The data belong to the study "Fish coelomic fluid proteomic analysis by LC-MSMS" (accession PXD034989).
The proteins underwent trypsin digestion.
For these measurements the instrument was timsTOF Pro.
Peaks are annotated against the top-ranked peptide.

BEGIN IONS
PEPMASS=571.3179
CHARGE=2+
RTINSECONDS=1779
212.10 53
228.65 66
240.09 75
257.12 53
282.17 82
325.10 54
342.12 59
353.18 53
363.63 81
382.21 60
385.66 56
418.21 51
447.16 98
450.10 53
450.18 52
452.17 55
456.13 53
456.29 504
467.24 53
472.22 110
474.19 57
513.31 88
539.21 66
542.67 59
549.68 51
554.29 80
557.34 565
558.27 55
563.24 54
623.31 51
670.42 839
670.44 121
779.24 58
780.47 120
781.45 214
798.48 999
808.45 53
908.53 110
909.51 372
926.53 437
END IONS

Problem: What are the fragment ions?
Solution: 798.48 = y7, 670.42 = y6, 557.34 = y5, 456.29 = y4, 926.53 = y8, 909.51 = y8-17, 781.45 = y7-17, 780.47 = y7-18, 908.53 = y8-18, 472.22 = b4, 257.12 = internal QQ

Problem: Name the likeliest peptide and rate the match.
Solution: NTQQLTPAIR
ID confidence: 0.99